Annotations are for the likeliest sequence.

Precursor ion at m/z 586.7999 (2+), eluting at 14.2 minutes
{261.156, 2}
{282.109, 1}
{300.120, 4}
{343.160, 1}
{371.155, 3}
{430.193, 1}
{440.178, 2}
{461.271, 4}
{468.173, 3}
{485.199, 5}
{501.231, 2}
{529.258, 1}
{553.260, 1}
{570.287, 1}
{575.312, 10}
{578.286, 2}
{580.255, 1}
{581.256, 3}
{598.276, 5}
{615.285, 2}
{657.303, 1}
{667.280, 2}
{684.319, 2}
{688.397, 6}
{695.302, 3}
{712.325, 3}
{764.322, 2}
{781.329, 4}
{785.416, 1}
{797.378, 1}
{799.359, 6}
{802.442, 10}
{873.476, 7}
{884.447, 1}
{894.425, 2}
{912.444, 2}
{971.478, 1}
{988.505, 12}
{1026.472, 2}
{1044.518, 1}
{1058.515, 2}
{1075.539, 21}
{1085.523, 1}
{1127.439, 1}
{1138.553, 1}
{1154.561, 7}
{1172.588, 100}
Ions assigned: y2 261.156, b3-H2O 282.109, b3 300.120, a4 343.160, b4 371.155, y4 461.271, b5-NH3 468.173, b5 485.199, a6 570.287, y5 575.312, precursor-NH3++ 578.286, b6-NH3 581.256, b6 598.276, y6 688.397, b7-NH3 695.302, b7 712.325, y7-NH3 785.416, b8 799.359, y7 802.442, y8 873.476, a9 884.447, b9-H2O 894.425, b9 912.444, y9-NH3 971.478, y9 988.505, b10 1026.472, y10-NH3 1058.515, y10 1075.539, precursor 1172.588
Peptide call: PSDANLNSINK
Certainty: 0.99
Could also be: none in contention
Chemical formula: C48H81N15O19 | Error: +1.6 ppm | Intensity explained: 87% | Bond coverage: 10 of 10 | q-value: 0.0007 | From protein: Protein phosphatase 3 catalytic subunit alpha (Ppp3ca, P63328) | Residues: 491-501 | Neutral mass: 1171.585 Da | Specificity: one end was not made by the enzyme

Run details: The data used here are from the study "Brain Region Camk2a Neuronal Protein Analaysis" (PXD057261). The sample comes from Mus musculus. Camk2a+ excitatory neurons in mice were labelled in vivo with a cell-type-specific BONCAT tool (mutant PheRS expressed under Camk2a-Cre), brain regions were dissected, and labelled nascent proteins were enriched and analysed by LC-MS. These runs compare cortex from a BONCAT transgenic mouse with a wild-type background control to identify labelled neuronal proteins. The sample: extract: BONCAT-labelled protein enrichment (DBCO beads). For digestion, trypsin was used. Instrument of acquisition: timsTOF Pro.